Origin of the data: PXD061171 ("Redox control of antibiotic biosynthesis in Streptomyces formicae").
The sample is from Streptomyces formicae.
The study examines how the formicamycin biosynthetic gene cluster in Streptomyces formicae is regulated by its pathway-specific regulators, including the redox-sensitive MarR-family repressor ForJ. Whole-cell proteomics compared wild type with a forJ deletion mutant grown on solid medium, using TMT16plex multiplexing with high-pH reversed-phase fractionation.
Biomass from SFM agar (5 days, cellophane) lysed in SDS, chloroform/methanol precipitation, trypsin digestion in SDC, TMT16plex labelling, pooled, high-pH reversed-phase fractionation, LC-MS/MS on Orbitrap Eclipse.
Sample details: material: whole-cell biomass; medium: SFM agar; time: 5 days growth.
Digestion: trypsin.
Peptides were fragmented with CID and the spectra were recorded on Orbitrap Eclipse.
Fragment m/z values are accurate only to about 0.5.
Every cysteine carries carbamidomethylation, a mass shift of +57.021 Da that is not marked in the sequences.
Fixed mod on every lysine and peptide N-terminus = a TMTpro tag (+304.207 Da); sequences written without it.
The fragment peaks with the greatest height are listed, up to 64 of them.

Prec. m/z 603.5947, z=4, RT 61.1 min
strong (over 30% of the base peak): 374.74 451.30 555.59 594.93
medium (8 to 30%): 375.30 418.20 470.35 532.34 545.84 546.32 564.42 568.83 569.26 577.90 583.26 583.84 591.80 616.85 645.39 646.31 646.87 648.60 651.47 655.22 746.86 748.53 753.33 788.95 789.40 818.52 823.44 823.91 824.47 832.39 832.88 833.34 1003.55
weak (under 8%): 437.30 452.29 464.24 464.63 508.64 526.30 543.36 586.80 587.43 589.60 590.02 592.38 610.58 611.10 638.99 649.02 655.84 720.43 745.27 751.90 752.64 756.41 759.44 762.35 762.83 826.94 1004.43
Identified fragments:
y1 +K	451.30
y2 +I	564.42
y3 +S	651.47
y4 +P	748.53
y4++	374.74
y8++	586.80
y11++ +DVH	762.35
y12++ +E	826.94
b3 +GGL	532.34
b4 +L	645.39
b5 +N	759.44
b7 +ED	1003.55
b11++	720.43
b12++ +H	788.95
b13++ +S	832.39
b13+++	555.59
b13-H2O++	823.44
y1 13C	452.29
b4 13C	646.31
b7 13C	1004.43
Proposed sequence: GGLLNEDVHTVHSPSIK [very high]
PTMs: only the fixed ones
Chemical formula: C94[13C]14H177N25[15N]4O32
Monoisotopic mass: 2410.3466 Da
Precursor error: +1.3 ppm
Bonds covered: 12 of 16
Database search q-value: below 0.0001
Source protein: Dihydroxy-acid dehydratase (ilvD, A0A291QDH3)
Position in protein: 347-363
Protein's organism: Streptomyces formicae
Observed mass: 2410.350 Da